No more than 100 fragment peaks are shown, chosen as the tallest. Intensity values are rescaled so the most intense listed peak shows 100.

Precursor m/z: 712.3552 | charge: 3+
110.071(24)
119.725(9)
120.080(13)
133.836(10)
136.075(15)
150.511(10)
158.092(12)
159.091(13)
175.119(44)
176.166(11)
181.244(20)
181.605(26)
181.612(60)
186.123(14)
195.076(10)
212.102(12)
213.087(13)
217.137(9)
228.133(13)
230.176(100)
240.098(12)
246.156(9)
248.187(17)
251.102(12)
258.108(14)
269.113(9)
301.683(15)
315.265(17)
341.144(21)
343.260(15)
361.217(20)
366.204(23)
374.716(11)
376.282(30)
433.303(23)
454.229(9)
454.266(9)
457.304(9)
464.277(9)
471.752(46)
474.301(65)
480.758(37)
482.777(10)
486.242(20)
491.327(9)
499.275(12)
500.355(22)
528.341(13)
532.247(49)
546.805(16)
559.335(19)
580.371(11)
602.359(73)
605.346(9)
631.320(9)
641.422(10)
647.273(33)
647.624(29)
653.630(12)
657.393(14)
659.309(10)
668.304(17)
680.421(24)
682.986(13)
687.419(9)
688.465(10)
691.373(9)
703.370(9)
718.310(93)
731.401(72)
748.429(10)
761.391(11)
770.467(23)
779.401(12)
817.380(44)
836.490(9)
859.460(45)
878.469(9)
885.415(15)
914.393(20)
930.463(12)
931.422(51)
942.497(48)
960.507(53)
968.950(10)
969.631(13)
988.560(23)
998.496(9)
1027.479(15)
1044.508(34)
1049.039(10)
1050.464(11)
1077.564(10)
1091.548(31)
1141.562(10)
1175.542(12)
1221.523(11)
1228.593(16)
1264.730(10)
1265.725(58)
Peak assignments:
y7: 718.310
b3: 602.359
b4: 731.401
b2: 474.301
b6: 960.507
y9: 931.422
y5: 532.247
b6-H2O: 942.497
b5: 859.460
y8: 817.380
y1: 175.119
y10: 1044.508
y6: 647.273
b7: 1091.548
b1: 361.217
y9-NH3: 914.393
y10-NH3: 1027.479
y1-NH3: 158.092
y11: 1175.542
y2: 246.156
ID: [+229.1629]-MIQEQTMLNVADNS[+27.9949]GAR
Match probability: 0.85
Chemical formula: C84[13C]4H148N25[15N]O31S2
Precursor error: +4.1 ppm
Intensity explained: 38%
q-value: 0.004
Protein match: Large ribosomal subunit protein uL14 (rplN, P0ADY5)
Taxon: Escherichia coli
Measured neutral mass: 2134.044 Da

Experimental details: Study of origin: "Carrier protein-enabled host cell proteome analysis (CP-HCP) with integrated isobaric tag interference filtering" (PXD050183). Origin (species): Escherichia coli. Recorded for this sample: strain: DH5-alpha; material: cell lysate digest; medium: LB broth. The digesting enzyme was trypsin. MS2 spectra: HCD, acquired on Orbitrap Fusion.